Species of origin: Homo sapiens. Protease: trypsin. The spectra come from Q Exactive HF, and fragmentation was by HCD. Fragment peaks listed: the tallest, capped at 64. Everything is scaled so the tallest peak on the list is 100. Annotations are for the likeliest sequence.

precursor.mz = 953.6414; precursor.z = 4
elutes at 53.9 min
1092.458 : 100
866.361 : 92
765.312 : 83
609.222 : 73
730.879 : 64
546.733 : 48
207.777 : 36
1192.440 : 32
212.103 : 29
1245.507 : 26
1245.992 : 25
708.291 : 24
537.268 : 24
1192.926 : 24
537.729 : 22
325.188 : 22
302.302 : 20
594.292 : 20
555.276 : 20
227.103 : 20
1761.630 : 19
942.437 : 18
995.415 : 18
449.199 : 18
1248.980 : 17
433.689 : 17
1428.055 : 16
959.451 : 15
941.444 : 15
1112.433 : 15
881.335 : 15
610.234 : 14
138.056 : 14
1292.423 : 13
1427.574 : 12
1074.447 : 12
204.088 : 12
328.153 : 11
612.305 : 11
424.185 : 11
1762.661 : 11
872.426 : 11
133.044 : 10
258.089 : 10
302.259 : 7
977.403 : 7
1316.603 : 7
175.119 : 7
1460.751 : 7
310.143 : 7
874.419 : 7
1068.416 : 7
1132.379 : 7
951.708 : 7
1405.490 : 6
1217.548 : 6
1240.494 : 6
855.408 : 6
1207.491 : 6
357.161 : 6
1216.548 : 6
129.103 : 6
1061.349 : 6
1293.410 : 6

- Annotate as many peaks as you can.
  y1 +R at 175.119, y3 +NC(+57.02) at 449.199, y4 +C(+57.02) at 609.222, y5 +V at 708.291, y6 +G at 765.312, y7 +T at 866.361, y7^2 at 433.689, y8 +E at 995.415, y9 +P at 1092.458, y9^2 at 546.733, y10 +D at 1207.491, y19^2 at 1112.433, y20^2 +C(+57.02) at 1192.440, y21^2 +L at 1248.980, y24^3 +PC(+57.02)V at 951.708, b3 +ETP at 328.153, b5 +NL at 555.276, b6 +G at 612.305, b8 +PY at 872.426, b9 +S at 959.451, b11 +PC(+57.02) at 1216.548, y8-H2O at 977.403, y9-H2O at 1074.447, y9-H2O^2 at 537.729, b3-H2O at 310.143, b4-H2O at 424.185, b5-H2O at 537.268, b6-H2O at 594.292, b8-NH3 at 855.408, b9-H2O at 941.444, b9-NH3 at 942.437, int. PN at 212.103, int. PE at 227.103, int. PNL at 325.188, int. PC(+57.02)V at 357.161, imm. C(cam) at 133.044, b11 M+1 at 1217.548

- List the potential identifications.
  ETPNLGPYSPC(+57.02)VLC(+57.02)AC(+57.02)NGHSETC(+57.02)DPETGVC(+57.02)NC(+57.02)R
Estimated confidence: 98%